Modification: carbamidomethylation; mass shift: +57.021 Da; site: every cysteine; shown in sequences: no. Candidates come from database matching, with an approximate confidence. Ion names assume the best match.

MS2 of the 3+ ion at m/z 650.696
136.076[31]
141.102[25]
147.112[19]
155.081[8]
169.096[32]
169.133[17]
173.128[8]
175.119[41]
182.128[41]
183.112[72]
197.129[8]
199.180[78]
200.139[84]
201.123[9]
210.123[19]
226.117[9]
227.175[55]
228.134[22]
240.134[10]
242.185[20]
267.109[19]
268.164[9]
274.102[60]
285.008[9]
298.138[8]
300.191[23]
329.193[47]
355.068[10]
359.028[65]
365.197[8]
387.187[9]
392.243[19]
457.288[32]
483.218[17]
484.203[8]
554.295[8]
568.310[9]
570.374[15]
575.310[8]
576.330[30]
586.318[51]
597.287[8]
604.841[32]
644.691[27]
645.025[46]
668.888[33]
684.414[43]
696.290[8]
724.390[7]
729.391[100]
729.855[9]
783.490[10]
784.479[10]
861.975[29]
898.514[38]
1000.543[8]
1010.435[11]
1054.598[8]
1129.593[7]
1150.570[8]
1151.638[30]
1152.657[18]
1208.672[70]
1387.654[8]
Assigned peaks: 175.119 y1; 329.193 y3; 457.288 y4; 570.374 y5; 684.414 y6; 783.490 y7; 392.243 y7 2+; 898.514 y8; 1054.598 y10; 576.330 y11 2+; 1208.672 y12; 604.841 y12 2+; 668.888 y13 2+; 861.975 y17 2+; 228.134 b2; 210.123 b2-H2O; 298.138 b3-NH3; 483.218 b5-H2O; 484.203 b5-NH3; 597.287 b6-NH3; 724.390 b7-H2O; 1150.570 b12-NH3; 200.139 a2; 644.691 precursor-H2O 3+; 645.025 precursor-NH3 3+; 155.081 int GP; 242.185 int LK; 274.102 int SGE; 387.187 int SGEL
Proposed peptides:
1. QVSGELKGPGVDVNLKGPR | 99%
Modified residues: none
Formula: C84H144N26O27
Calculated monoisotopic mass: 1949.0694 Da
Protein's organism: Homo sapiens
Order not shown by the fragments: Q1-V2, S3-L6, G10-V11, G17-P18

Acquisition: The sample analysed here came from Homo sapiens. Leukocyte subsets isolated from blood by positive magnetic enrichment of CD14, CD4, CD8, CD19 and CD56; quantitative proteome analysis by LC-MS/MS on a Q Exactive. Sample conditions: clinical group: rheumatoid arthritis; material: CD4+ T cells; treatment: tocilizumab; time: 4 months; method: LC-MS/MS Q Exactive. The technique used to fragment the peptides was HCD.